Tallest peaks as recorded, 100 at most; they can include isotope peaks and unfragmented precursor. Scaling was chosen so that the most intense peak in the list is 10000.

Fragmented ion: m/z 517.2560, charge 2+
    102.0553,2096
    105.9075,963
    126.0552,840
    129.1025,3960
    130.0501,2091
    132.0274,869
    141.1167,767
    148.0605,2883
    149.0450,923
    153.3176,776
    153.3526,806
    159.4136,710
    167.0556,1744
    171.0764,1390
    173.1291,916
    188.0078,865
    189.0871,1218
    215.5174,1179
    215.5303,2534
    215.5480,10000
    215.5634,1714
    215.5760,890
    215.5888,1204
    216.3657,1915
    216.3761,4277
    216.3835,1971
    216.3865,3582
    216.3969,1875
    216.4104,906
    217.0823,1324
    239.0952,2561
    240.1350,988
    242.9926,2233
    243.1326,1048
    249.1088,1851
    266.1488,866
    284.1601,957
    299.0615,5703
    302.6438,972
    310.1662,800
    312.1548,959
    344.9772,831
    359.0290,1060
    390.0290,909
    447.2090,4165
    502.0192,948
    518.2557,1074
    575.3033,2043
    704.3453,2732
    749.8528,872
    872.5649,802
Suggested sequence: ESIEKPTTE 0.99
PTMs: none | Monoisotopic mass: 1032.4975 Da | Precursor error: -0.1 ppm | Bonds covered: 6 of 8 | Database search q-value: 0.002 | Precursor neutral mass: 1032.497 Da | Termini: one end was not made by the enzyme | Residues the ladder does not order: E1-S2, P6-T7
Labelled peaks: 447.2090 = y4, 148.0605 = y1, 704.3453 = y6, 102.0553 = a1, 130.0501 = y1-H2O, 575.3033 = y5, 249.1088 = y2, 217.0823 = b2, 189.0871 = a2, 312.1548 = b3-H2O

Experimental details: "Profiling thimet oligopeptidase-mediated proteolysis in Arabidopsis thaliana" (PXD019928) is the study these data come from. Species of origin: Arabidopsis thaliana. Label-free peptidomics compares the endogenous leaf peptidome of wild-type Arabidopsis (Col-0) with a top1top2 thimet oligopeptidase double knockout to find putative TOP substrates in vivo. Three biological replicates per genotype were grown for 6 weeks and leaves harvested. The peptides result from digestion with trypsin. Instrument for these spectra: Q Exactive HF-X.